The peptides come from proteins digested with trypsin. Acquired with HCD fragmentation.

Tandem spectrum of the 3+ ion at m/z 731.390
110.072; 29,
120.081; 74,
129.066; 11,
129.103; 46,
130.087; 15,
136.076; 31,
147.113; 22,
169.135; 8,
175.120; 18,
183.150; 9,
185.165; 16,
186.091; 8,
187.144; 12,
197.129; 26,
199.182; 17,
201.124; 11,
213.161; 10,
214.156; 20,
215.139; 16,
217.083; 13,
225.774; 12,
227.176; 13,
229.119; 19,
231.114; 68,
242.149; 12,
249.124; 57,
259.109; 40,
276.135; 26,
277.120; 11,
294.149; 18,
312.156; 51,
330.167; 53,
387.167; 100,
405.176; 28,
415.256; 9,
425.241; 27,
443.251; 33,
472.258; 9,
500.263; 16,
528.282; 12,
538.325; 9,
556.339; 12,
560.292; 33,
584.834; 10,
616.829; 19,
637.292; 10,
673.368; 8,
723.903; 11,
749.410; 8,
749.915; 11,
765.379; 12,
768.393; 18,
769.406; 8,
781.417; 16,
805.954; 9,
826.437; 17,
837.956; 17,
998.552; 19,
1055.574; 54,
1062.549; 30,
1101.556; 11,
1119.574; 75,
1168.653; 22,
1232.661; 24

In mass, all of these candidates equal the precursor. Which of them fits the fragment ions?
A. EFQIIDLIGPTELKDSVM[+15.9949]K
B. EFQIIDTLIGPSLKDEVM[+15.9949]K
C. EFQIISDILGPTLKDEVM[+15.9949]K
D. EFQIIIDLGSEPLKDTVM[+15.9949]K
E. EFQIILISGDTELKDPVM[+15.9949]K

EFQIIDTLIGPSLKDEVM[+15.9949]K, listed as B.

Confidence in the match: firm
Ion assignments: imm F (120.08) | y1-H2O (129.10) | y1-NH3 (130.09) | y1 (147.11) | internal TL-CO (187.14) | internal TL-H2O (197.13) | internal II-CO (199.18) | internal SL (201.12) | internal QI-CO (214.16) | internal TL (215.14) | internal DT (217.08) | internal II (227.18) | internal ID (229.12) | internal QI (242.15) | a2 (249.12) | b2-H2O (259.11) | internal FQ (276.14) | b2 (277.12) | y2 (294.15) | internal IDT-H2O (312.16) | internal IDT (330.17) | b3-H2O (387.17) | b3 (405.18) | internal IIDT (443.25) | y10^2 (560.29) | y11-CH4SO^2 (584.83) | y11^2 (616.83) | y5 (637.29) | y12^2 (673.37) | y13^2 (723.90) | y14-CH4SO^2 (749.41) | y14-CH4SO^2 M+1 (749.92) | y6 (765.38) | y14^2 (781.42) | y15-CH4SO^2 (805.95) | y15^2 (837.96) | y9-CH4SO (998.55) | b9-H2O (1055.57) | y9 (1062.55) | y10-H2O (1101.56) | y10 (1119.57) | y11 (1232.66)